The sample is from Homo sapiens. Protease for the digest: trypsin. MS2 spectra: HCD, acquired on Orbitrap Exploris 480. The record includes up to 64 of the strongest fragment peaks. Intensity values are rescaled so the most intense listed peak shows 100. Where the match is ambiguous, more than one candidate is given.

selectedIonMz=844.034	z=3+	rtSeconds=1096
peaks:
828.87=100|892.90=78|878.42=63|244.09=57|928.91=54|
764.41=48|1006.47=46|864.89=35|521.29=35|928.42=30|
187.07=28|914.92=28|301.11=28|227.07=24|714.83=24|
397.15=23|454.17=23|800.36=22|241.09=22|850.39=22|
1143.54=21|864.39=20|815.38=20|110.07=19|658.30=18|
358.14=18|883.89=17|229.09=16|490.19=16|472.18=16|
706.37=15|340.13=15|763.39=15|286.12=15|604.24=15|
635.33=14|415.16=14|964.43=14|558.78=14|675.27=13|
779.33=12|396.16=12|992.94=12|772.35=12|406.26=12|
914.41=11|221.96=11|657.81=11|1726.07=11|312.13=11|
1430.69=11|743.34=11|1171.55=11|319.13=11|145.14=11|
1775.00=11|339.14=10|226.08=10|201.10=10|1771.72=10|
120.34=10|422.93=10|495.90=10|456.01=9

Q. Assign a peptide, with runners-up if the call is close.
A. [+304.2071]-TDNAGDQHGGGGGGGGGAGAAGGGGGGEN
How sure: high

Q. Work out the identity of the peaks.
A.
Imm-H: 110.07
internal-GE: 187.07
internal-GGGG: 229.09
y2-H2O: 244.09
y3-H2O: 301.11
y3: 319.13
y4-H2O: 358.14
b1: 406.26
y5-H2O: 415.16
y6-H2O: 472.18
y6: 490.19
b2: 521.29
y8: 604.24
b3: 635.33
b11++: 657.81
b11++ isotope: 658.30
y9: 675.27
b4: 706.37
b13++: 714.83
b14++: 743.34
b5: 763.39
b16++: 800.36
b17++: 828.87
b18++: 864.39
b18++ isotope: 864.89
b6: 878.42
b19-H2O++: 883.89
b19++: 892.90
b20++: 928.42
b20++ isotope: 928.91
b7: 1006.47
b8: 1143.54